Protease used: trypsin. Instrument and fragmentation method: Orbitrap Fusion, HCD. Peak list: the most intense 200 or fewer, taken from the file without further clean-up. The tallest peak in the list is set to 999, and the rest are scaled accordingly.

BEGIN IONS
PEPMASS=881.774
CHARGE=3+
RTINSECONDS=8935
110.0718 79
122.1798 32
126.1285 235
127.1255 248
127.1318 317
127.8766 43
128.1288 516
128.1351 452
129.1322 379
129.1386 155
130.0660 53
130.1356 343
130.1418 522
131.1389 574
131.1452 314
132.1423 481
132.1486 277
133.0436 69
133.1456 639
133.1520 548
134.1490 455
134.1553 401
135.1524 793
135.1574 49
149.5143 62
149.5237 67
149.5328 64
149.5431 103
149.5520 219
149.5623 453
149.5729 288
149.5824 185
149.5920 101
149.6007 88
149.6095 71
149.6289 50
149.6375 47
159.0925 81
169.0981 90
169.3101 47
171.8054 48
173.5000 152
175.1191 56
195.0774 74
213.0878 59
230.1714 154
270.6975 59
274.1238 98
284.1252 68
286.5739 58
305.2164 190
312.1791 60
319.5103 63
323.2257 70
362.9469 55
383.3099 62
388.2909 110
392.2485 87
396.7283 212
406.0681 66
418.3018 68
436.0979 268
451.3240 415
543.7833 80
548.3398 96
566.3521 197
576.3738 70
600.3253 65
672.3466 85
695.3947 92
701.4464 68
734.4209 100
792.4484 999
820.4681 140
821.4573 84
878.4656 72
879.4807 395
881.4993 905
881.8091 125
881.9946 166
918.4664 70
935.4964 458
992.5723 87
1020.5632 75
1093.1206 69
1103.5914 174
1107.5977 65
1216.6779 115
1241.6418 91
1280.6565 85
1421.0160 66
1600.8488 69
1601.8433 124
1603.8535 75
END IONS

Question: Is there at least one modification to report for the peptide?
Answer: Yes; a TMTpro tag on K4, carbamidomethylation on C9, carbamidomethylation on C10 and a TMTpro tag on K17.

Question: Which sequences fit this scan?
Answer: NSWK[+304.2071]DPALC[+57.0215]C[+57.0215]DLSPEDK[+304.2071]
Estimated confidence: 0.99

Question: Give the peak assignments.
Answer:
m/z 126.1285: tag reporter
m/z 127.1255: tag reporter
m/z 127.1318: tag reporter
m/z 128.1288: tag reporter
m/z 128.1351: tag reporter
m/z 129.1322: tag reporter
m/z 129.1386: tag reporter
m/z 130.1356: tag reporter
m/z 130.1418: tag reporter
m/z 131.1389: tag reporter
m/z 131.1452: tag reporter
m/z 132.1423: tag reporter
m/z 132.1486: tag reporter
m/z 133.0436: Imm-C(cam)
m/z 133.1456: tag reporter
m/z 133.1520: tag reporter
m/z 134.1490: tag reporter
m/z 134.1553: tag reporter
m/z 135.1524: tag reporter
m/z 135.1574: tag reporter
m/z 159.0925: Imm-W
m/z 169.0981: internal PA
m/z 213.0878: internal DP
m/z 274.1238: internal LC[+57.0215]
m/z 284.1252: internal DPA
m/z 305.2164: intact tag
m/z 396.7283: y4++
m/z 436.0979: internal C[+57.0215]C[+57.0215]D
m/z 451.3240: y1
m/z 543.7833: b7-NH3++
m/z 548.3398: y2-H2O
m/z 566.3521: y2
m/z 600.3253: b8-NH3++
m/z 695.3947: y3
m/z 734.4209: internal WK[+304.2071]D
m/z 792.4484: y4
m/z 820.4681: b4
m/z 821.4573: internal SWK[+304.2071]D
m/z 879.4807: y5
m/z 918.4664: b5-NH3
m/z 935.4964: b5
m/z 992.5723: y6
m/z 1103.5914: b7
m/z 1107.5977: y7
m/z 1216.6779: b8

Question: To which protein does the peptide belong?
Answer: Extracellular matrix protein 1 (Ecm1, Q61508), residues 497 to 513; the same sequence is also encoded elsewhere (other genes: 2).

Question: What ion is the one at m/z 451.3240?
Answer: m/z 451.3240 = y1; the last residue (K), charge 1+.